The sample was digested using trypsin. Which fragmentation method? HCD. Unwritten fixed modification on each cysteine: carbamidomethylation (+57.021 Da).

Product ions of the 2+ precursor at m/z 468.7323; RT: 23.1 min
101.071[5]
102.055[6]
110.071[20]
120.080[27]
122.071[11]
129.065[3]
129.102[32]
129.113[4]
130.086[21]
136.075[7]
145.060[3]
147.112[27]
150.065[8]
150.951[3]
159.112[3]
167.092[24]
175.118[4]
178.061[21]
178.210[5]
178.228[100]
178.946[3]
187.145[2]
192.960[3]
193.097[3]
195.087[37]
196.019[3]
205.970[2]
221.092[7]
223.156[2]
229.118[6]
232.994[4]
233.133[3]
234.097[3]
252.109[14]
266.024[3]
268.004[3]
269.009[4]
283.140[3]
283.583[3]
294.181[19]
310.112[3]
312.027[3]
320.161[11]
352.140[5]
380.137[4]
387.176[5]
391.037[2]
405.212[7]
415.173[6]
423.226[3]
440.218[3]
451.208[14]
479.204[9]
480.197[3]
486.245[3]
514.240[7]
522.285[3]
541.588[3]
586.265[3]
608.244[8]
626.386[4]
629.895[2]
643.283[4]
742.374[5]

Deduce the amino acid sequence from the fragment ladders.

Precursor m/z 468.7323 at 2+ works out to 935.450 Da neutral mass.

Beginning at water plus a proton (19.018), read the y ions from the C-terminus:
y1 147.112: +128.094 = K
y2 294.181: +147.069 = F
y3 423.226: +129.045 = E
y4 522.285: +99.059 = V
y6 742.374: +220.089 = a gap that could be G + Y
From the last y ion to the intact peptide (MH+): 194.08 = a gap that could be G + H

b series (read from the N-terminus; start 1.007, a proton):
b2 195.087: +194.080 = a gap that could be G + H
b3 252.109: +57.022 = G
b4 415.173: +163.064 = Y
b5 514.240: +99.067 = V
b6 643.283: +129.043 = E
Step from the last b ion to MH+ less water: 275.16 = a gap that could be F + K

These steps get as far as (194.080 Da)GYVEFK, leaving the gaps open.

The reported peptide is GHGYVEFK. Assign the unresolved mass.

194.080 Da is GH, whose residues add up to 194.080.
The whole peptide comes to 935.450 Da, against 935.450 measured.

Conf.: very high, 99%
Assigned peaks: 102.055 (imm(E)) | 110.071 (imm(H)) | 120.080 (imm(F)) | 129.102 (y1-18) | 130.086 (y1-17) | 136.075 (imm(Y)) | 147.112 (y1) | 167.092 (a2) | 193.097 (internal GY-28) | 195.087 (b2) | 221.092 (internal GY) | 229.118 (internal VE) | 234.097 (b3-18) | 252.109 (b3) | 294.181 (y2) | 320.161 (internal GYV) | 387.176 (a4) | 405.212 (y3-18) | 415.173 (b4) | 423.226 (y3) | 440.218 (y7^2) | 486.245 (a5) | 514.240 (b5) | 522.285 (y4) | 643.283 (b6) | 742.374 (y6)